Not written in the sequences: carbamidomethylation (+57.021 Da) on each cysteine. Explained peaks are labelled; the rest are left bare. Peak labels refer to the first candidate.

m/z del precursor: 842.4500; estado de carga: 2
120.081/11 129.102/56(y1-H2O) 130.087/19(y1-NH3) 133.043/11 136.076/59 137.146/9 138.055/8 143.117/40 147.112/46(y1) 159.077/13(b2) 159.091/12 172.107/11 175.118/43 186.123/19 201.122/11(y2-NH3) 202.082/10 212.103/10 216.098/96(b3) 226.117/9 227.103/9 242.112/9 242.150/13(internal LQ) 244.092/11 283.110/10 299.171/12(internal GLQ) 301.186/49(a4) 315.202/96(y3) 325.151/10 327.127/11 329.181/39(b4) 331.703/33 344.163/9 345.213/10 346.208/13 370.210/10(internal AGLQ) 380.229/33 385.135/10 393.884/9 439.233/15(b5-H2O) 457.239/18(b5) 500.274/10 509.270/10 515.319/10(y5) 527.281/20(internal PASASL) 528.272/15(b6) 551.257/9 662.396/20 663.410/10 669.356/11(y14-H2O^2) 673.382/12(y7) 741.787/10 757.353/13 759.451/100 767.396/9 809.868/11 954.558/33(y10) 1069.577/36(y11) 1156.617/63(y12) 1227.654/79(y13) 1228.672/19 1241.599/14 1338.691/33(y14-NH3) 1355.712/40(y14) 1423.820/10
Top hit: SAGLQASDLPASASLPAK [0.99]
Precursor error: +0.9 ppm | Matched intensity: 56% | Backbone bonds with an ion: 11 of 17 | Order not fixed by the main ion series: S1-A2, L9-A11, S12-A13, S14-L15, P16-A17

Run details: Material from Homo sapiens was analysed. Sample conditions: material: cultured cells; medium: RPMI 1640 with 10% fetal calf serum. Fragmentation mode: HCD.